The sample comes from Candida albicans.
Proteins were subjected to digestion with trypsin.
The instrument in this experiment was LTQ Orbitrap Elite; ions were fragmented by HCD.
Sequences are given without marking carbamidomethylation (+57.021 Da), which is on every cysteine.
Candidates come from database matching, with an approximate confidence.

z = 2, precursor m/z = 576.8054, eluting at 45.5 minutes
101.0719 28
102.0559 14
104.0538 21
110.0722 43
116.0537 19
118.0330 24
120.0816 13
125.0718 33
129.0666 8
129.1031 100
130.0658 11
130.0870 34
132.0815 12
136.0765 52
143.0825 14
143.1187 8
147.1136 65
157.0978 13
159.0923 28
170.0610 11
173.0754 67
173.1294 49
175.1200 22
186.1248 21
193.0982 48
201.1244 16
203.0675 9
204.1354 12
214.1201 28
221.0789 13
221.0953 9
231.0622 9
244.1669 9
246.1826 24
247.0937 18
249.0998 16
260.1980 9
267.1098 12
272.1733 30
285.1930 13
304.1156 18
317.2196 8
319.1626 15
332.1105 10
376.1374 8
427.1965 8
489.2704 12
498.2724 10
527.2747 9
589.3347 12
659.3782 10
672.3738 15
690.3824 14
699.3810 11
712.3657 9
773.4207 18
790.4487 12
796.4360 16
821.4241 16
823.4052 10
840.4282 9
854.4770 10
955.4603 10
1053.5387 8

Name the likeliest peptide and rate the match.
VGGVQDVHDVK
Confidence: very high

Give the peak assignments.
{"a2": 129.1031, "y1": 147.1136, "immonium H": 110.0722, "y1-NH3": 130.0870, "b3": 214.1201, "immonium Q": 101.0719, "y2": 246.1826, "a3": 186.1248, "b2": 157.0978, "y7-NH3": 823.4052, "y4": 498.2724, "y6": 712.3657, "y10²⁺": 527.2747, "y7": 840.4282, "y10": 1053.5387}

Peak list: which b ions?
b2 and b3.